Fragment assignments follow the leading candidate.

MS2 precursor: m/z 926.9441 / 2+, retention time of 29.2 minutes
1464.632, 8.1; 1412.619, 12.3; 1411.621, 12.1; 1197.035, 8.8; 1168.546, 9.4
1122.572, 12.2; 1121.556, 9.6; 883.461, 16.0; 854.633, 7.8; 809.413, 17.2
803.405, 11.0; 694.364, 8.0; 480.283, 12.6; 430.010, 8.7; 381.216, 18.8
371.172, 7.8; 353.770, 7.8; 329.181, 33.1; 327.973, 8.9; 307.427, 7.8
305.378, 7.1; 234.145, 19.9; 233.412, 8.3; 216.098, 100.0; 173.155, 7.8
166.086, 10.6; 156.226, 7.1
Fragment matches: {"y2": 234.145, "y3": 381.216, "y4": 480.283, "y7": 809.413, "y10": 1168.546, "y12": 1411.621, "b2": 216.098, "b3": 329.181, "y12 M+1": 1412.619}
Candidate: SQIINENNMNNTVFSK
Assignment confidence: very strong, 99%
Competing matches: n/a
Formula: C77H125N23O28S; Theoretical neutral mass: 1851.8785 Da; Share of listed intensity explained: 59%; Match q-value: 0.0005; Precursor neutral mass: 1851.874 Da

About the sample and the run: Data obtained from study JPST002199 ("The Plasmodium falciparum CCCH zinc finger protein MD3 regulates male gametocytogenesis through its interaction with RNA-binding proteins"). Conditions of this sample: organism: Plasmodium falciparum. Enzymatic digestion was performed using trypsin. Fragmented by HCD.